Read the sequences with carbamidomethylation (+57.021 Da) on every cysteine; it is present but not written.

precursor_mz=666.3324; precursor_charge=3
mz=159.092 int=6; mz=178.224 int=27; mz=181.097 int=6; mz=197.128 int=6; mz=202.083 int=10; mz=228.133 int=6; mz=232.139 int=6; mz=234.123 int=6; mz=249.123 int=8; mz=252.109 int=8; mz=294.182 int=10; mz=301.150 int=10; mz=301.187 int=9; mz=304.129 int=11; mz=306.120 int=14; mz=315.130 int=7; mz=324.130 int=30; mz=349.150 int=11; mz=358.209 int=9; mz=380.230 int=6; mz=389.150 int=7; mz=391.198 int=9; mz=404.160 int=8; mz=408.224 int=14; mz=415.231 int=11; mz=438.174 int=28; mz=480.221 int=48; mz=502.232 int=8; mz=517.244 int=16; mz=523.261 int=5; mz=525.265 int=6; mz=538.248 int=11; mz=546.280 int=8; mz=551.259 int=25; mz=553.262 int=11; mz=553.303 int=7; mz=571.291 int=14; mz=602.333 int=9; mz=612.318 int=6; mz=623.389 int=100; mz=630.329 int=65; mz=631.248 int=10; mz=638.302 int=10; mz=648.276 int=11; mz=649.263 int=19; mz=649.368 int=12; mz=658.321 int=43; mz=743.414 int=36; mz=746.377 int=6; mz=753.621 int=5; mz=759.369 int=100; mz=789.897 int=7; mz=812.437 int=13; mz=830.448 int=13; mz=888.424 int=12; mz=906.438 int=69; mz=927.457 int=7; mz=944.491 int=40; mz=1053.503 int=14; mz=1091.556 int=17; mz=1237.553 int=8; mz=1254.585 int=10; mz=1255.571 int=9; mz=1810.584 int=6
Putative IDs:
* KCDLLISNFFTSYNFK (secure)
Modifications: only the fixed ones
Precursor error: -0.5 ppm
Cleavages seen: 12 of 15
Precursor neutral mass: 1995.975 Da
Order taken from the database: K1-D3, F15-K16
Matched peaks: 202.083 (internal-SN), 249.123 (internal-FT), 294.182 (y2), 349.150 (internal-SNF), 389.150 (internal-CDL), 391.198 (y3-17), 404.160 (b3), 408.224 (y3), 502.232 (internal-CDLL), 517.244 (b4), 546.280 (b9^2), 571.291 (y4), 602.333 (a5), 612.318 (b5-18), 630.329 (b5), 658.321 (y5), 743.414 (b6), 759.369 (y6), 812.437 (b7-18), 830.448 (b7), 888.424 (y7-18), 906.438 (y7), 927.457 (b8-17), 944.491 (b8), 1053.503 (y8), 1091.556 (b9), 1237.553 (y10-17), 1254.585 (y10), 1255.571 (y10+i)

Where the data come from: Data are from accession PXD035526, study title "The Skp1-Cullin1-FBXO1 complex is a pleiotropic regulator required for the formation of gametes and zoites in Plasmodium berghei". Taxon: Plasmodium berghei anka. The sample: strain: ANKA; extract: anti-HA co-immunoprecipitation.